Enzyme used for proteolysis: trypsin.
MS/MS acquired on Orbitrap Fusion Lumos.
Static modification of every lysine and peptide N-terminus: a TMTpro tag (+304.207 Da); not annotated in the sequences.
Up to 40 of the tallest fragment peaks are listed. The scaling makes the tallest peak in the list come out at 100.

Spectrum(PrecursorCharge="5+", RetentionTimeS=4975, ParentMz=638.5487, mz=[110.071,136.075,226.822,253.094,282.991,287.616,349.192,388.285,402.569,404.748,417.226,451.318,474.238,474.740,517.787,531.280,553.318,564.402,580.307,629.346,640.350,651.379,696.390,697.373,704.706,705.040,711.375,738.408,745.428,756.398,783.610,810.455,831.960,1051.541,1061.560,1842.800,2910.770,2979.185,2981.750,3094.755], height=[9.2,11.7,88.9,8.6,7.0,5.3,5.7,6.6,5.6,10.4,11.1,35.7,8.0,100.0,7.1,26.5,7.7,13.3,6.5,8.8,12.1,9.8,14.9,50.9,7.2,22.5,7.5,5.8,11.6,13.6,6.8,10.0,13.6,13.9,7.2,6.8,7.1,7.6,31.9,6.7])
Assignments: 474.740 b5(2+), 697.373 y7, 531.280 b6(2+), 696.390 b3, 640.350 y6, 136.075 imm. Y, 417.226 b4(2+), 810.455 y8, 110.071 imm. H, 629.346 b8(2+), 253.094 int(HD), 553.318 y5, 704.706 b15(3+), 1061.560 b6, 349.192 y7(2+)
Call: EYVHDIPVYLIVHDNPGLLGSGAHLR [90%]
Mods: only the fixed ones
Chemical formula: C140[13C]7H227N37[15N]2O40
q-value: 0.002
Residues whose order the peaks leave open: E1-V3, P7-V8, Y9-N15, P16-L18, G22-R26